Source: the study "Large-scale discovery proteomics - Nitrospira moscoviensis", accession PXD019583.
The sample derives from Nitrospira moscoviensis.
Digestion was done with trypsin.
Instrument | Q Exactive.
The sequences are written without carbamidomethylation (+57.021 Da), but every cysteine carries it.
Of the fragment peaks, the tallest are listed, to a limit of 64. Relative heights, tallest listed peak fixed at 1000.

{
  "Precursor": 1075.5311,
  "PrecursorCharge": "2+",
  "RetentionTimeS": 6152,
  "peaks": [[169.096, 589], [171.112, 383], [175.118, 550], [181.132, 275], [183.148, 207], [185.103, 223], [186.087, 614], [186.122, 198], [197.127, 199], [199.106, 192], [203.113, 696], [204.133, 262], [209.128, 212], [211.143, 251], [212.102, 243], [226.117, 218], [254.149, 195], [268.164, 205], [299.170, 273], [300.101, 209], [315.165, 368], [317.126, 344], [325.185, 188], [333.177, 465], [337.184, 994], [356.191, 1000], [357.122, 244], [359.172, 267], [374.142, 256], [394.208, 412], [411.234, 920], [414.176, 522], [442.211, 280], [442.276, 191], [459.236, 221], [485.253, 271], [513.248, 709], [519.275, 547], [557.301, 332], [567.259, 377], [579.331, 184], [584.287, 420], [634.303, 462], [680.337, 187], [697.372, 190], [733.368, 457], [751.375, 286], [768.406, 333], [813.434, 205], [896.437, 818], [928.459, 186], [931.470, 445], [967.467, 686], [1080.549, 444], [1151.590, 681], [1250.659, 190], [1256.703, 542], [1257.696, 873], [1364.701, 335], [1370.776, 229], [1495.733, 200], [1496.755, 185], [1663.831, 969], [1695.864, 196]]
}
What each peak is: y2 +GK 204.133; y3 +E 333.177; y5 +SV 519.275; y6 +D 634.303; y7 +V 733.368; y8 +Y 896.437; y9 +A 967.467; y10 +L 1080.549; y11 +A 1151.590; y12 +V 1250.659; y13 +N 1364.701; y14 +M 1495.733; y16 +PA 1663.831; b2 +GI 171.112; b3 +Q 299.170; b4 +G 356.191; b6 +MP 584.287; y2-H2O 186.122; y3-H2O 315.165; b6-NH3 567.259; internal QGM 317.126; internal QGMP 414.176; internal PAMNV 513.248
Top hit: GIQGMPAMNVALAYVDSVEGK
Conf.: very high, 99%
Alternatives: nothing close
Modified residues: none | Elemental formula: C93H152N24O30S2 | Monoisotopic mass: 2149.0548 Da | Error: -3.3 ppm | Taxon: Nitrospira moscoviensis